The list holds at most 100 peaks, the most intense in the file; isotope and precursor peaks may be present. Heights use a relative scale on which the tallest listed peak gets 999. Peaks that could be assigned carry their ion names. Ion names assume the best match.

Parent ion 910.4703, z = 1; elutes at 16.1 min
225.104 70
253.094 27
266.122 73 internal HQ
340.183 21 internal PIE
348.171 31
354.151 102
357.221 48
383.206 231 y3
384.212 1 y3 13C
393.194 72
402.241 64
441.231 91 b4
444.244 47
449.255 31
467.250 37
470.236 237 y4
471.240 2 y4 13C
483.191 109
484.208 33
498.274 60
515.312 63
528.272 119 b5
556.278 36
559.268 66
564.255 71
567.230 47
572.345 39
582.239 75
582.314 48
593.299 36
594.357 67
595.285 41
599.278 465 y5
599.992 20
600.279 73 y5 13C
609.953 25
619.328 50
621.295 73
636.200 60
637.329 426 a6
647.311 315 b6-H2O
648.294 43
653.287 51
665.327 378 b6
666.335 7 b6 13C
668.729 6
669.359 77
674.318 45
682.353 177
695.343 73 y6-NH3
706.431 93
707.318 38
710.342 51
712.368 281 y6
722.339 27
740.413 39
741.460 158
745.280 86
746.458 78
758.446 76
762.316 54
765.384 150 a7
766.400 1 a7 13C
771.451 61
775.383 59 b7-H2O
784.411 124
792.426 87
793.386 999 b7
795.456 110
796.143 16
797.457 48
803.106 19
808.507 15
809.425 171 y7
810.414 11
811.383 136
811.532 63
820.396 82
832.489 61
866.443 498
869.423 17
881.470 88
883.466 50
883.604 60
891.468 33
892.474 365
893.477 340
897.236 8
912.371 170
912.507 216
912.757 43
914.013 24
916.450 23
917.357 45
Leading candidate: TPIESHQV, high, 99%
Mods: none; Calculated monoisotopic mass: 909.4556 Da; Precursor mass error: +8.2 ppm; Share of listed intensity explained: 43%; From protein: Islet amyloid polypeptide (IAPP, P10997); Neutral mass: 909.463 Da; Order not fixed by the main ion series: none

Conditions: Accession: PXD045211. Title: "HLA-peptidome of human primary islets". Organism(s): Homo sapiens. The sample: material: pancreatic islets; clinical group: non-diabetic donor; treatment: none (untreated); extract: HLA class I-bound peptides (W6/32 immunoprecipitation). No protease step here; the peptides were measured undigested. MS/MS acquired on timsTOF SCP.